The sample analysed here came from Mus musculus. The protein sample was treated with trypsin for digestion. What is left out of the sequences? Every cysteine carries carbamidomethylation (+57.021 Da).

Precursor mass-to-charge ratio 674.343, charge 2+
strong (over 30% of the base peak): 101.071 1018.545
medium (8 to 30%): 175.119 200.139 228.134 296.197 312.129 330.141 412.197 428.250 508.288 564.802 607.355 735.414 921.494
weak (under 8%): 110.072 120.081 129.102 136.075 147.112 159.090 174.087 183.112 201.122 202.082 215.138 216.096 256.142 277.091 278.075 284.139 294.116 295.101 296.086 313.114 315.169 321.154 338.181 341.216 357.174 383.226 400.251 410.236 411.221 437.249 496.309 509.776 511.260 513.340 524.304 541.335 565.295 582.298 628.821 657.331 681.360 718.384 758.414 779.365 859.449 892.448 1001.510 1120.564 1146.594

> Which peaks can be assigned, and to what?
175.119 = y1 +R | 338.181 = y2 +Y | 437.249 = y3 +V | 508.288 = y4 +A | 607.355 = y5 +V | 735.414 = y6 +Q | 921.494 = y7 +W | 1018.545 = y8 +P | 509.776 = y8²⁺ | 1146.594 = y9 +Q | 202.082 = b2 +NS | 330.141 = b3 +Q | 321.154 = y2-NH3 | 718.384 = y6-NH3 | 1001.510 = y8-NH3 | 565.295 = y9-NH3²⁺ | 312.129 = b3-H2O | 313.114 = b3-NH3 | 174.087 = a2 | 200.139 = int QV-CO | 216.096 = int SQ | 228.134 = int QV | 256.142 = int PW-CO | 284.139 = int PW | 412.197 = int QPW | 582.298 = int PWQVA | 101.071 = immonium Q | 136.075 = immonium Y | 159.090 = immonium W

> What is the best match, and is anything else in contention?
NSQPWQVAVYR (prob. 99%)

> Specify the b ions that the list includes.
b2 and b3.

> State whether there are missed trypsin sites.
Missed sites: 0.

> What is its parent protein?
Kallikrein 1-related peptidase b5 (Klk1b5, P15945), residues 34 to 44 (not unique: other genes encoding it, 3).

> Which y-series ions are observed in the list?
y1, y2, y3, y4, y5, y6, y7, y8 and y9.